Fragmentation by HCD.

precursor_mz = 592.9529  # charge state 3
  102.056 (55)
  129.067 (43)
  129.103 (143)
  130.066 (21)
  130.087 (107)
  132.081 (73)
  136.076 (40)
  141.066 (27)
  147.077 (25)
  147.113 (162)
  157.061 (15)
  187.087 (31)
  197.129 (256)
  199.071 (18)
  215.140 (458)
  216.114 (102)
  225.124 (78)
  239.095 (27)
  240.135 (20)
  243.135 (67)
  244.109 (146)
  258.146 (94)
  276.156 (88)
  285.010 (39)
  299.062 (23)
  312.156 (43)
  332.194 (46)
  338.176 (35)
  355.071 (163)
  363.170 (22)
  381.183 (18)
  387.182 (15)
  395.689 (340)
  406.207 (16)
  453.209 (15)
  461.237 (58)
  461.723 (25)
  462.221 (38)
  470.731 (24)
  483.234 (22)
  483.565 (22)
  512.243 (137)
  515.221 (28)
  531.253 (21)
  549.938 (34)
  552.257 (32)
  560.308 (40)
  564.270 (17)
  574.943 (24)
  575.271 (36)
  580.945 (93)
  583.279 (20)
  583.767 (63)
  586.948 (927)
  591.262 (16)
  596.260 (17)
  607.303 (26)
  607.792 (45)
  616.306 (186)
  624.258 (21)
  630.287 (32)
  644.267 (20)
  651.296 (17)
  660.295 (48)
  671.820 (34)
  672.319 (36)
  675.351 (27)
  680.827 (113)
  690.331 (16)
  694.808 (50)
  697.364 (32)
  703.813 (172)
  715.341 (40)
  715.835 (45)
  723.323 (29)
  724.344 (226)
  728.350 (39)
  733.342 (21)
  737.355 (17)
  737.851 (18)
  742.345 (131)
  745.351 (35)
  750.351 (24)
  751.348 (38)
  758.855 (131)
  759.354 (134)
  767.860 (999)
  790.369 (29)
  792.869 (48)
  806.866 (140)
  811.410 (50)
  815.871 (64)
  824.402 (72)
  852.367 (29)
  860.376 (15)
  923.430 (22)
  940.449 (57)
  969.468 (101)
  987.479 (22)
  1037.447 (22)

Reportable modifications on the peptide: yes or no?
No, none to report.

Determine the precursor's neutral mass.
1775.837 Da, the result of (m/z minus 1.00728) times 3.

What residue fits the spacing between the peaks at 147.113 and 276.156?
They sit 129.043 apart, and that matches glutamate (E) (residue mass 129.043).

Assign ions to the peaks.
- 147.113: y1
- 276.156: y2
- 338.176: y5^2
- 790.369: y6
- 395.689: y6^2
- 531.253: y8^2
- 616.306: y10^2
- 680.827: y11^2
- 724.344: y12^2
- 483.234: y12^3
- 767.860: y13^2
- 512.243: y13^3
- 824.402: y14^2
- 549.938: y14^3
- 243.135: b2
- 987.479: b9
- 751.348: b13^2
- 815.871: b14^2
- 129.103: y1-H2O
- 130.087: y1-NH3
- 258.146: y2-H2O
- 607.303: y10-H2O^2
- 607.792: y10-NH3^2
- 671.820: y11-H2O^2
- 672.319: y11-NH3^2
- 715.341: y12-H2O^2
- 715.835: y12-NH3^2
- 758.855: y13-H2O^2
- 759.354: y13-NH3^2
- 225.124: b2-H2O
- 312.156: b3-H2O
- 969.468: b9-H2O
- 742.345: b13-H2O^2
- 806.866: b14-H2O^2
- 102.056: a1
- 215.140: a2
- 586.948: p-H2O^3
- 515.221: internal-DRNE
- 483.565: y12^3+i

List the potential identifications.
ELSSEGIRDDRNEEK
Confidence in the match: near certain, 99%
Other candidates: none